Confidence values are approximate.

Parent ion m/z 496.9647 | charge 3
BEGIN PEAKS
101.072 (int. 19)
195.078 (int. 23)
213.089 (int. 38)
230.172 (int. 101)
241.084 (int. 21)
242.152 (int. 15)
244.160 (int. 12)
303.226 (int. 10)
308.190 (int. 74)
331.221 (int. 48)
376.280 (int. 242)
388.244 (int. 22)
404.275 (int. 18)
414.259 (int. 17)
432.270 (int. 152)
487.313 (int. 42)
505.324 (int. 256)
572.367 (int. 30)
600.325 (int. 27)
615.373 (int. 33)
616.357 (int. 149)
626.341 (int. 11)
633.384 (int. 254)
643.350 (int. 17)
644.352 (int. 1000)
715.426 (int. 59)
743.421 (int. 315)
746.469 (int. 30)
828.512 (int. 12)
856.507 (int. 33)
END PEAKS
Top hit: [TMT6plex]-TTPDVIQEK[TMT6plex]
Conf.: 0.99
Competing matches: none
PTMs: a TMT 6/10/11-plex tag on the N-terminus and a TMT 6/10/11-plex tag on K9; Calculated monoisotopic mass: 1487.8601 Da; Error: +8.2 ppm; Bonds covered: 7 of 8; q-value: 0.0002; Taxon: Desulfitobacterium hafniense; Observed mass: 1487.872 Da; Order taken from the database: P3-D4
Fragment matches:
BEGIN PEAKS
101.072 (int. 19) = Imm-Q
195.078 (int. 23) = none
213.089 (int. 38) = int PD
230.172 (int. 101) = intact tag
241.084 (int. 21) = none
242.152 (int. 15) = int IQ
244.160 (int. 12) = y(2)-H2O(2+)
303.226 (int. 10) = a(1)
308.190 (int. 74) = y(3)-H2O(2+)
331.221 (int. 48) = b(1)
376.280 (int. 242) = y(1)
388.244 (int. 22) = none
404.275 (int. 18) = a(2)
414.259 (int. 17) = b(2)-H2O
432.270 (int. 152) = b(2)
487.313 (int. 42) = y(2)-H2O
505.324 (int. 256) = y(2)
572.367 (int. 30) = none
600.325 (int. 27) = none
615.373 (int. 33) = y(3)-H2O
616.357 (int. 149) = y(3)-NH3
626.341 (int. 11) = b(4)-H2O
633.384 (int. 254) = y(3)
643.350 (int. 17) = none
644.352 (int. 1000) = b(4)
715.426 (int. 59) = a(5)
743.421 (int. 315) = b(5)
746.469 (int. 30) = y(4)
828.512 (int. 12) = y(5)-NH3
856.507 (int. 33) = b(6)
END PEAKS

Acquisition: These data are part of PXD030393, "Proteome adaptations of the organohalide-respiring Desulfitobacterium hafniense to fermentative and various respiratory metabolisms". In terms of species, the sample is from Desulfitobacterium hafniense DCB-2. Conditions of this sample: strain: DCB-2; material: cells; extract: OFF-Gel peptide fraction; fraction: 02. The protease here was trypsin. The mass spectrometer used was Orbitrap Fusion Lumos, with HCD as the fragmentation method.